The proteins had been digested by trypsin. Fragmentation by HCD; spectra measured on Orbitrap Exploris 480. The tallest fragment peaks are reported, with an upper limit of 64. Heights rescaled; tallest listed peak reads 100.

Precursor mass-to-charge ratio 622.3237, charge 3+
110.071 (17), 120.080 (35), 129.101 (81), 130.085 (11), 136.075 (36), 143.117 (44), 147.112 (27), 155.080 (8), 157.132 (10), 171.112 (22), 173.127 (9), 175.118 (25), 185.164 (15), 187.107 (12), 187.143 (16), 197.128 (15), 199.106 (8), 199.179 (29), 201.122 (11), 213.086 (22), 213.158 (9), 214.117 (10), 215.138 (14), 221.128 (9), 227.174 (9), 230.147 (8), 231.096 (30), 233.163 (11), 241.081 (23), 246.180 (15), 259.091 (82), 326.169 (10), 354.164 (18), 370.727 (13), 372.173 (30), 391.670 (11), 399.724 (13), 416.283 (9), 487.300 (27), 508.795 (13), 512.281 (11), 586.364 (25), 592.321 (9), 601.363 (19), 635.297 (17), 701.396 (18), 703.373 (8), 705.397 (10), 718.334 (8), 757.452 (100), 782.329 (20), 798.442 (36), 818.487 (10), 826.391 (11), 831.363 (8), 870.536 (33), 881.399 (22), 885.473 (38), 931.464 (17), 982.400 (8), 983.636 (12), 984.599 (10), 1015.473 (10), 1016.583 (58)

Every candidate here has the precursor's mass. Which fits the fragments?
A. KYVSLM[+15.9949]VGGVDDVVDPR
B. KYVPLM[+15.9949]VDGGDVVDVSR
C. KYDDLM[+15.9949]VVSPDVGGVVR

Option C. b and y ions matched to peaks: 1 for A, 2 for B and 12 for C.

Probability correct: 0.99
Assignments: Imm-Y = 136.08, y(1) = 175.12, internal VGG = 214.12, b(6)++ = 391.67, y(8)++ = 399.72, y(5) = 487.30, y(6) = 586.36, b(5) = 635.30, y(7) = 701.40, b(13)++ = 718.33, b(6) = 782.33, y(8) = 798.44, b(7) = 881.40, y(9) = 885.47
Further peaks fit a co-eluting peptide: EELIGVNAGIVK [z=2] - y(1) = 147.11, y(2) = 246.18, b(2) = 259.09, b(3) = 372.17, y(4) = 416.28, y(6) = 601.36, y(8) = 757.45, y(9) = 870.54